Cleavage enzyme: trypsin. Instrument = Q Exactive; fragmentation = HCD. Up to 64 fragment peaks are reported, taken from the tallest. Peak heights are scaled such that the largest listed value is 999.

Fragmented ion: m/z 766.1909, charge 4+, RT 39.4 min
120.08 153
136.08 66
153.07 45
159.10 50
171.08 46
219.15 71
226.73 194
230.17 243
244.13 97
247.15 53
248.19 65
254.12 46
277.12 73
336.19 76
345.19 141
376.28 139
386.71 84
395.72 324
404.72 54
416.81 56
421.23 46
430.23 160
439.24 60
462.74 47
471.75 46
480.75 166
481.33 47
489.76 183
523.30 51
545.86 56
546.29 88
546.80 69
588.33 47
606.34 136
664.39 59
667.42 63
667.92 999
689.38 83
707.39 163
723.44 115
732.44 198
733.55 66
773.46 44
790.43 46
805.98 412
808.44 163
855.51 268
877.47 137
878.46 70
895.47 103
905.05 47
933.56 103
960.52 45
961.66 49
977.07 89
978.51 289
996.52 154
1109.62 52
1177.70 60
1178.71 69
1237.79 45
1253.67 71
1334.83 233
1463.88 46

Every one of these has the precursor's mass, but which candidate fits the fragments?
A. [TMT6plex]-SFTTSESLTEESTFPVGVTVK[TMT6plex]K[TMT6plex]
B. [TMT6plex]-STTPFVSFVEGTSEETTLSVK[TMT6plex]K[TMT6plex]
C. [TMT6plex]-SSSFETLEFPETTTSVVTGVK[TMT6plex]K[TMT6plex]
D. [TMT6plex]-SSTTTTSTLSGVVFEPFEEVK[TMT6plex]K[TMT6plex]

Selected: D, [TMT6plex]-SSTTTTSTLSGVVFEPFEEVK[TMT6plex]K[TMT6plex].

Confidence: 99%
What each peak is: 376.28 -> y1, 733.55 -> y2, 416.81 -> y3(2+), 961.66 -> y4, 481.33 -> y4(2+), 545.86 -> y5(2+), 1237.79 -> y6, 1334.83 -> y7, 667.92 -> y7(2+), 1463.88 -> y8, 732.44 -> y8(2+), 805.98 -> y9(2+), 855.51 -> y10(2+), 905.05 -> y11(2+), 933.56 -> y12(2+), 977.07 -> y13(2+), 606.34 -> b4, 707.39 -> b5, 808.44 -> b6, 895.47 -> b7, 996.52 -> b8, 1109.62 -> b9, 1253.67 -> b11, 723.44 -> y8-H2O(2+), 588.33 -> b4-H2O, 689.38 -> b5-H2O, 790.43 -> b6-H2O, 877.47 -> b7-H2O, 978.51 -> b8-H2O, 219.15 -> internal-VF-CO, 244.13 -> internal-SGV, 247.15 -> internal-VF, 277.12 -> internal-FE, 120.08 -> F immonium, 230.17 -> intact tag, 878.46 -> b7-H2O M+1